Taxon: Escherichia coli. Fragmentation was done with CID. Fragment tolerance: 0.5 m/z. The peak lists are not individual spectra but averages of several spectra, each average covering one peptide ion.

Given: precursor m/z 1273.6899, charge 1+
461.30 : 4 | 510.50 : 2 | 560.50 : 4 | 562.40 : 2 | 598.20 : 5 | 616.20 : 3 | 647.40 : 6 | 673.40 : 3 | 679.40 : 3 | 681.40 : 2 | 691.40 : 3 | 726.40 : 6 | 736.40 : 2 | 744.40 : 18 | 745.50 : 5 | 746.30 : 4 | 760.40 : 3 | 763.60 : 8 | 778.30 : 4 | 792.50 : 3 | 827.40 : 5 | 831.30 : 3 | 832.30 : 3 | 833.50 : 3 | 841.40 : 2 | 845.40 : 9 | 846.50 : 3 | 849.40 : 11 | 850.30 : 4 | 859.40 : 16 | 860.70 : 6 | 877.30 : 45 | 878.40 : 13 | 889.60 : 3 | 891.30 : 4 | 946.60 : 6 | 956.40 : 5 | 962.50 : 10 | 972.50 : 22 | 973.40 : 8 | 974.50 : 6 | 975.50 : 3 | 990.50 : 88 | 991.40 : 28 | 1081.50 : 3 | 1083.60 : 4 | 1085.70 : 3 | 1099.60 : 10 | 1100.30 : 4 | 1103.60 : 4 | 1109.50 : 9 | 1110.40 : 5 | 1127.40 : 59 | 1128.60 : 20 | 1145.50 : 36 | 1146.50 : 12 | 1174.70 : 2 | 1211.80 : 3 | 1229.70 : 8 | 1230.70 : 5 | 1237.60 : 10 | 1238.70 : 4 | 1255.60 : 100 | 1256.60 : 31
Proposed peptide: VAEETPHLIHK
Confidence in the match: confident
Modified residues: none; Molecular formula: C57H92N16O17; Monoisotopic mass: 1272.6826 Da; Intensity explained: 66%; Order not fixed by the main ion series: V1-E4, P6-L8
Annotated peaks:
461.30 : 4 = ? | 510.50 : 2 = ? | 560.50 : 4 = ? | 562.40 : 2 = ? | 598.20 : 5 = ? | 616.20 : 3 = ? | 647.40 : 6 = ? | 673.40 : 3 = ? | 679.40 : 3 = ? | 681.40 : 2 = ? | 691.40 : 3 = ? | 726.40 : 6 = ? | 736.40 : 2 = ? | 744.40 : 18 = y6 | 745.50 : 5 = y6 13C | 746.30 : 4 = ? | 760.40 : 3 = ? | 763.60 : 8 = ? | 778.30 : 4 = ? | 792.50 : 3 = ? | 827.40 : 5 = ? | 831.30 : 3 = ? | 832.30 : 3 = ? | 833.50 : 3 = ? | 841.40 : 2 = ? | 845.40 : 9 = y7 | 846.50 : 3 = y7 13C | 849.40 : 11 = a8 | 850.30 : 4 = ? | 859.40 : 16 = b8-H2O | 860.70 : 6 = ? | 877.30 : 45 = b8 | 878.40 : 13 = b8 13C | 889.60 : 3 = ? | 891.30 : 4 = ? | 946.60 : 6 = ? | 956.40 : 5 = ? | 962.50 : 10 = a9 | 972.50 : 22 = b9-H2O | 973.40 : 8 = b9-H2O 13C | 974.50 : 6 = ? | 975.50 : 3 = ? | 990.50 : 88 = b9 | 991.40 : 28 = b9 13C | 1081.50 : 3 = ? | 1083.60 : 4 = ? | 1085.70 : 3 = ? | 1099.60 : 10 = a10 | 1100.30 : 4 = ? | 1103.60 : 4 = ? | 1109.50 : 9 = b10-H2O | 1110.40 : 5 = b10-H2O 13C | 1127.40 : 59 = b10 | 1128.60 : 20 = b10 13C | 1145.50 : 36 = ? | 1146.50 : 12 = ? | 1174.70 : 2 = ? | 1211.80 : 3 = ? | 1229.70 : 8 = ? | 1230.70 : 5 = ? | 1237.60 : 10 = ? | 1238.70 : 4 = ? | 1255.60 : 100 = p-H2O | 1256.60 : 31 = ?